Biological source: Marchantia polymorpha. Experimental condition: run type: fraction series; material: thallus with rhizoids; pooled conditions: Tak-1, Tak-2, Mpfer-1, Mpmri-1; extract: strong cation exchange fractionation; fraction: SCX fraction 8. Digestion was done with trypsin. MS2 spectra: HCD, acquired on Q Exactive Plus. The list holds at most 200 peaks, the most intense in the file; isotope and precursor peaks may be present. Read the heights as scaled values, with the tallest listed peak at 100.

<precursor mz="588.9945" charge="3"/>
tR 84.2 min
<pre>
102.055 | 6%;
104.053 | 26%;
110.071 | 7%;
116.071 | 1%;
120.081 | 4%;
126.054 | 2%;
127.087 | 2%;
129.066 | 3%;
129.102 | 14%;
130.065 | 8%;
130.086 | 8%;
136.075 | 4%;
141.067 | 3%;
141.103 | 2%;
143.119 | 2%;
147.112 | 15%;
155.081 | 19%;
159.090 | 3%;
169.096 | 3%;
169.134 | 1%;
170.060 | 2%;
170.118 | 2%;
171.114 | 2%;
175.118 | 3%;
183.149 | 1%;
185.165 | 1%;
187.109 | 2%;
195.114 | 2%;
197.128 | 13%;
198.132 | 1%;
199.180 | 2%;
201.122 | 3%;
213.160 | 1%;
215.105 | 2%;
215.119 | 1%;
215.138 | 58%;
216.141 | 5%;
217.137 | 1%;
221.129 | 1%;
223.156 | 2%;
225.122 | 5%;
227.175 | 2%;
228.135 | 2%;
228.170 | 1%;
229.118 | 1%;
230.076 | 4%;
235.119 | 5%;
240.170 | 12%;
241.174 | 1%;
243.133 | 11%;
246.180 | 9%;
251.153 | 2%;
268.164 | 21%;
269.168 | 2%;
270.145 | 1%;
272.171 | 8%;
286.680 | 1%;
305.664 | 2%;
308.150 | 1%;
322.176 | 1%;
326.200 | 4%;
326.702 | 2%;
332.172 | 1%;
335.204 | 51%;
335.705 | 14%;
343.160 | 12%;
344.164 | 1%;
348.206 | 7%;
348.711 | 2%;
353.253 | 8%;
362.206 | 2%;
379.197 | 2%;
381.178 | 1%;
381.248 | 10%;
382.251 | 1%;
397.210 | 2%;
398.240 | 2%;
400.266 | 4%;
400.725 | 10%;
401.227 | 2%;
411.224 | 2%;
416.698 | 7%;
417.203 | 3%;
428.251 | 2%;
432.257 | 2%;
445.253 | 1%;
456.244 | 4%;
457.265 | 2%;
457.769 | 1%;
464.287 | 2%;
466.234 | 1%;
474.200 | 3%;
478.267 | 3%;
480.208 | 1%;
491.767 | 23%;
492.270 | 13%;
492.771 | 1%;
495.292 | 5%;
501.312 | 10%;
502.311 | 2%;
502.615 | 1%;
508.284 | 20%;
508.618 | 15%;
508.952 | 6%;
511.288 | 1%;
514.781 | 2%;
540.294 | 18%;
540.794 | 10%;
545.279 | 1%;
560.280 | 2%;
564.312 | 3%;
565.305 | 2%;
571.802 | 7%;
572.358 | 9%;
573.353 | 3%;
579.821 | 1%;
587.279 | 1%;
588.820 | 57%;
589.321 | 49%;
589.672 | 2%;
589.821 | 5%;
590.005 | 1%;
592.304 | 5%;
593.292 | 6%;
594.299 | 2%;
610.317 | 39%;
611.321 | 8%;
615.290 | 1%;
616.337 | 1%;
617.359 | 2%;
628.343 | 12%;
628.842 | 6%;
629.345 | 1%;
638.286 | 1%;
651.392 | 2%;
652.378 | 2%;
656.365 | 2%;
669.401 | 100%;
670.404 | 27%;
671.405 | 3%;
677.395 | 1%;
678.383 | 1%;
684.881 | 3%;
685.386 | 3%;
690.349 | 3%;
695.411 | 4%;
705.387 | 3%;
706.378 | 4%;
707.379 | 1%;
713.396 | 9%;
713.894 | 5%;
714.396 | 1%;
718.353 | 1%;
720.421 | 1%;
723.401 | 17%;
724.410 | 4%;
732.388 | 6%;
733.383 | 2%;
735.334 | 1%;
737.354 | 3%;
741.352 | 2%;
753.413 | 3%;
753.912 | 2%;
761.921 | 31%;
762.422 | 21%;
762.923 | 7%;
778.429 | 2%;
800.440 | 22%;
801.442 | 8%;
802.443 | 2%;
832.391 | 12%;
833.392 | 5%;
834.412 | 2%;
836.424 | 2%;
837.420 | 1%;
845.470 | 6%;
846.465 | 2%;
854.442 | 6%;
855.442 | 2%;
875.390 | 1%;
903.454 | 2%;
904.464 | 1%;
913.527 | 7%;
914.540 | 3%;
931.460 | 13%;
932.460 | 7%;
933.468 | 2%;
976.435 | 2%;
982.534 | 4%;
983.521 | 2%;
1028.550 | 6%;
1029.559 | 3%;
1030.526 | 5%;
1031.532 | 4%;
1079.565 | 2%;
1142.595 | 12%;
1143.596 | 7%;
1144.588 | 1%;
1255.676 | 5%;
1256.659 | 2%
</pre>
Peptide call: ELPGIINDIMPATKPR (secure, 99%)
Mods: none
Calculated mass: 1763.9604 Da
Share of listed intensity explained: 57%
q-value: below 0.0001
Neutral mass: 1763.962 Da
Interpreted peaks:
y1 175.118
y2 272.171
y3 400.266
y4 501.312
y5^2 286.680
y6 669.401
y6^2 335.204
y7 800.440
y7^2 400.725
y8 913.527
y8^2 457.265
y9 1028.550
y9^2 514.781
y10 1142.595
y10^2 571.802
y11 1255.676
y11^2 628.343
y12^2 684.881
y13^2 713.396
y14^2 761.921
y14^3 508.284
b2 243.133
b4 397.210
y6-H2O 651.392
y6-NH3 652.378
y6-H2O^2 326.200
y14-NH3^2 753.413
b2-H2O 225.122
b3-H2O 322.176
b4-H2O 379.197
a1 102.055
a2 215.138
internal PG-CO 127.087
internal PA-CO 141.103
internal GI-CO 143.119
internal PG 155.081
internal PA 169.096
internal GI 171.114
internal II-CO 199.180
internal DI-CO 201.122
internal II 227.175
internal IN 228.135
internal DI 229.118
internal ND 230.076
internal LPG 268.164
internal PAT 270.145
internal IND 343.160
internal LPGI 381.248
internal GIIN 398.240
internal IIND 456.244
internal NDIM 474.200
internal PGIIN 495.292
internal PGIIND 610.317
immonium M 104.053
a2 isotope 216.141
internal LPG isotope 269.168
y6-H2O^2 isotope 326.702
y6^2 isotope 335.705
internal IND isotope 344.164
internal LPGI isotope 382.251
y7^2 isotope 401.227
y8^2 isotope 457.769
y4 isotope 502.311
y14^3 isotope 508.618
y14^3 2nd isotope 508.952
internal PGIIND isotope 611.321
y11^2 isotope 628.842
y11^2 2nd isotope 629.345
y6 isotope 670.404
y6 2nd isotope 671.405
y12^2 isotope 685.386
y13^2 isotope 713.894
y13^2 2nd isotope 714.396
y14-NH3^2 isotope 753.912
y14^2 isotope 762.422
y14^2 2nd isotope 762.923
y7 isotope 801.442
y7 2nd isotope 802.443
y9 isotope 1029.559
y10 isotope 1143.596